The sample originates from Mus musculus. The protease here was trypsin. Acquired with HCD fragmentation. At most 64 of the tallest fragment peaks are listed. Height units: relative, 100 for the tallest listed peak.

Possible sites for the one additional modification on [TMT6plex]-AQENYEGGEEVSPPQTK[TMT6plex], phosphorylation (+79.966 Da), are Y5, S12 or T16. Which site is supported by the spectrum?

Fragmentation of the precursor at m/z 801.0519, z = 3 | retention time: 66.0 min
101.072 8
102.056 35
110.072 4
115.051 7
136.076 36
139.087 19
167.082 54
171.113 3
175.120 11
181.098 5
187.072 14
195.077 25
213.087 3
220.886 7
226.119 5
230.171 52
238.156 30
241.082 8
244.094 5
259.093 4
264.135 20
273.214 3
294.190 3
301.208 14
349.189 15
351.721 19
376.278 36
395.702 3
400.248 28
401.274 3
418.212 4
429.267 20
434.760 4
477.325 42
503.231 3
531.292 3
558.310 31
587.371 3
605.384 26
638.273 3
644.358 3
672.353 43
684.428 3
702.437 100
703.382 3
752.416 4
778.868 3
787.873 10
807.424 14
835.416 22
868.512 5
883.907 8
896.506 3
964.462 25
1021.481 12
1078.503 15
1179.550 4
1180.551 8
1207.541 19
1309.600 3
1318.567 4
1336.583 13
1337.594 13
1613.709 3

Modification site S12, peptide [TMT6plex]-AQENYEGGEEVS[Phospho]PPQTK[TMT6plex]. For y5^2 at 400.248, y2 at 477.325 and y4 at 702.437, S12 gives a match and placement on T16 gives none. Fits S12, not Y5: b5 at 835.416, b6 at 964.462 and b9 at 1207.541.

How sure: high, 99%
What each peak is: {"101.07": "immonium Q", "102.06": "immonium E", "115.05": "internal GG", "136.08": "immonium Y", "187.07": "internal EG", "226.12": "internal PQ", "230.17": "whole tag", "241.08": "internal EE-H2O", "244.09": "internal EN", "259.09": "internal EE", "273.21": "a1", "294.19": "y3-H2O^2", "301.21": "b1", "351.72": "y4^2", "376.28": "y1", "400.25": "y5^2", "401.27": "a2", "429.27": "b2", "434.76": "y6-H3PO4^2", "477.33": "y2", "558.31": "b3", "587.37": "y3-H2O", "605.38": "y3", "644.36": "a4", "672.35": "b4", "684.43": "y4-H2O", "702.44": "y4", "807.42": "a5", "835.42": "b5", "868.51": "y6-H3PO4", "964.46": "b6", "1021.48": "b7", "1078.50": "b8", "1179.55": "a9", "1207.54": "b9", "1318.57": "b10-H2O", "1336.58": "b10", "1337.59": "b10 iso1"}